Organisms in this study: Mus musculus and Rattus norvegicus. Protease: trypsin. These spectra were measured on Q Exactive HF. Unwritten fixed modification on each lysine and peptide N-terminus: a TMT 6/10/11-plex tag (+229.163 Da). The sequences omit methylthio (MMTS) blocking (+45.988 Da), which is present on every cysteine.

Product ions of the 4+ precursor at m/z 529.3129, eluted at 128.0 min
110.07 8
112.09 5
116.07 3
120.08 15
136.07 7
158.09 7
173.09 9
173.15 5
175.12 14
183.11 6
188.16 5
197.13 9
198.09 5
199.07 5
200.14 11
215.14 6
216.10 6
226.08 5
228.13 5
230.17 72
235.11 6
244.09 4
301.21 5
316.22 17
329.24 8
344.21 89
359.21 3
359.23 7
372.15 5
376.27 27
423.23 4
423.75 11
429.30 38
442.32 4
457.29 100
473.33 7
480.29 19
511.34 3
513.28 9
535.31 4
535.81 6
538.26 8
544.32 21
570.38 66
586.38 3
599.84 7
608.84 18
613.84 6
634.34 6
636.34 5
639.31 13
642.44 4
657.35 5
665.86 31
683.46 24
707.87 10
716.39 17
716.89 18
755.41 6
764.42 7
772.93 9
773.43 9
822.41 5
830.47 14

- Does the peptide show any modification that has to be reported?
  Negative.

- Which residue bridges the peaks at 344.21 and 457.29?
  Observed difference: 113.08. Matching residue: leucine or isoleucine (L/I). Residue mass: 113.08.

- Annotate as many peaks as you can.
  457.29 b2+ | 344.21 b1+ | 230.17 cleaved tag | 570.38 b3+ | 429.30 a2+ | 665.86 y9++ | 376.27 y1+ | 683.46 b4+ | 544.32 y7++ | 480.29 y6++ | 608.84 y8++ | 716.89 y10++ M+1 | 316.22 a1+ | 716.39 y10++ | 423.75 y5++ | 707.87 y10-NH3++ | 197.13 int. LT-H2O | 773.43 y11++ M+1 | 772.93 y11++ | 764.42 y11-NH3++ | 359.23 y4++ | 599.84 y8-H2O++ | 216.10 int. TN | 535.81 y7-NH3++ | 215.14 int. LT | 226.08 int. NE-H2O | 372.15 int. NEQ | 112.09 Imm-R-NH3 | 198.09 int. TN-H2O | 657.35 y9-NH3++ | 244.09 int. NE | 535.31 y7-H2O++ | 586.38 y3-NH3+

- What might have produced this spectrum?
  NILLTNEQLENARK [0.99]

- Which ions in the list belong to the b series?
  b1, b2, b3 and b4.